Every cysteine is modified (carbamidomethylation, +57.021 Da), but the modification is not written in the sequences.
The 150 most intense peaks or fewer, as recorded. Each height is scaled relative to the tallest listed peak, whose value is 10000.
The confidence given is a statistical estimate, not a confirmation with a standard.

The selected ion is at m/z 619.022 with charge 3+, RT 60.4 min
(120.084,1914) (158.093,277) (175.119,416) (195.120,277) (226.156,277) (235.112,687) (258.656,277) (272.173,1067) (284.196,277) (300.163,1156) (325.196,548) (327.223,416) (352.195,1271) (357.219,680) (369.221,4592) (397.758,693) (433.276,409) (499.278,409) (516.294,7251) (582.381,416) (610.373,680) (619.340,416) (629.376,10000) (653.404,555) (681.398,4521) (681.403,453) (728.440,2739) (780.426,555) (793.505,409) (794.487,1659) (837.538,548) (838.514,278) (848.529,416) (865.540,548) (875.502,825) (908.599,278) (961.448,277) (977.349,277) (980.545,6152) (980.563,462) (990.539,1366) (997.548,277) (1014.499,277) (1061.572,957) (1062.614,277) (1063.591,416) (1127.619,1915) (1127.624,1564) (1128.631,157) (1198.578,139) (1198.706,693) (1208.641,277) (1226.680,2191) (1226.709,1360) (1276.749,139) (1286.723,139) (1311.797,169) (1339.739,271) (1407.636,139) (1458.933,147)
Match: SLRPGVAIADFVIFPPR - 0.99
Modified residues: none; Chemical formula: C88H139N23O21; Theoretical neutral mass: 1854.0516 Da; Explained intensity: 67%; Neutral mass: 1854.044 Da
Peak labels: 158.09 y1-NH3, 175.12 y1, 272.17 y2, 284.20 int(VAI), 352.20 y3-NH3, 357.22 b3, 369.22 y3, 516.29 y4, 610.37 b6, 629.38 y5, 653.40 a7, 681.40 b7, 728.44 y6, 794.49 b8, 865.54 b9, 875.50 y7, 980.55 b10, 990.54 y8, 1061.57 y9, 1127.62 b11, 1128.63 b11 M+1, 1226.68 b12

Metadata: Proteolytic enzyme: trypsin.